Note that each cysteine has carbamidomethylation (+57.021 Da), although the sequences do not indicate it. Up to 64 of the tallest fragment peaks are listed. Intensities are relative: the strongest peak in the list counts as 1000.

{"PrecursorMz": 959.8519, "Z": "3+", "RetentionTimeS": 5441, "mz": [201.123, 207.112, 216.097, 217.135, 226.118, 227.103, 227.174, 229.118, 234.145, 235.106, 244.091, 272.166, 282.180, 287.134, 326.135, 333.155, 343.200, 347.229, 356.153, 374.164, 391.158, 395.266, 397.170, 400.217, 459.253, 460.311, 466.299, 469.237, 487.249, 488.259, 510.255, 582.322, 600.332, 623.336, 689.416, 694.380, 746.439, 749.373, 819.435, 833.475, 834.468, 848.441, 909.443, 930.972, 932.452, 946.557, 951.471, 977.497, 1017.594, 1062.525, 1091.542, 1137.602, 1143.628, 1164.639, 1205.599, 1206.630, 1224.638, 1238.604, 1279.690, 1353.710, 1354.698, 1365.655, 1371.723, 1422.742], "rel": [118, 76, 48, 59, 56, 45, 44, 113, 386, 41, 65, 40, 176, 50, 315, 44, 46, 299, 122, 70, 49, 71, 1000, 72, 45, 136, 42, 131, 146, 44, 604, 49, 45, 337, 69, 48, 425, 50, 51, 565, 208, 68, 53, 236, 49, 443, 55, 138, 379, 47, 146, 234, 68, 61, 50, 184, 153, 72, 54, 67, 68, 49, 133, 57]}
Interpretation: [+42.0106]-GEPALIASDKISFVENFALSGSAAIISK
Est. probability: 0.90
Modified residues: acetylation on the N-terminus; Elemental formula: C130H209N31O42; Precursor mass error: +5.8 ppm; Matched intensity: 77%; Protein match: ADP/ATP translocase (DPMN_023716, A0A9D4RBM8); Observed mass: 2876.534 Da; Residues the ladder does not order: G1-P3, S8-I11, V14-F17, S22-A24, S27-K28
Assigned peaks: 397.17 (b4), 510.26 (b5), 833.48 (y9), 946.56 (y10), 746.44 (y8), 234.15 (y2), 1017.59 (y11), 623.34 (b6), 326.14 (b3), 347.23 (y3), 930.97 (b17++), 1137.60 (b11), 1206.63 (b12-H2O), 282.18 (PAL internal), 1224.64 (b12), 460.31 (y4), 1371.72 (b13), 201.12 (IS internal), 229.12 (VE internal), 207.11 (SF-CO internal), 395.27 (PALI internal), 689.42 (y7), 848.44 (b16-H2O++), 1354.70 (b13-NH3), 1353.71 (b13-H2O), 244.09 (EN internal), 287.13 (GSAA internal), 391.16 (ENF internal), 216.10 (GSA internal), 694.38 (b7), 343.20 (SAAI internal), 227.10 (EP internal), 227.17 (LI internal), 333.16 (NFA internal), 466.30 (PALIA internal), 235.11 (SF internal)

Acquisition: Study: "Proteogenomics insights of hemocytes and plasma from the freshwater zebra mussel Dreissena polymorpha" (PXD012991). The sample analysed here came from Dreissena polymorpha. The proteins underwent trypsin digestion. Instrument = Q Exactive.